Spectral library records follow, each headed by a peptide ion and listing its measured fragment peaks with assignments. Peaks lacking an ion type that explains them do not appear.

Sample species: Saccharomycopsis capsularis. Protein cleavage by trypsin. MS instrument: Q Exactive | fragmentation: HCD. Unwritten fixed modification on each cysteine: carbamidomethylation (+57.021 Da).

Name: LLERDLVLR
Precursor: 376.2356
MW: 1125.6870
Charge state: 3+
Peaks
158.092 (171)(y(1)-NH3)  175.118 (669)(y(1))  199.180 (574)(a(2))  201.122 (379)(internal-DL-CO)  215.138 (62)(internal-LE-CO)  227.172 (64)(b(2))  229.117 (67)(internal-DL)  243.133 (64)(internal-LE)
271.174 (130)(y(2)-NH3)  288.201 (206)(y(2))  386.243 (279)(y(6)^2)  401.174 (97)(internal-ERD)  441.759 (124)(y(7)-H2O^2)  450.765 (819)(y(7)^2)  500.353 (182)(y(4))  507.306 (999)(y(8)^2)
615.382 (162)(y(5))  627.343 (66)(b(5))
Confidence: very likely, 85%
Lower-ranked matches: LLERDVLLR (long shot, 10%)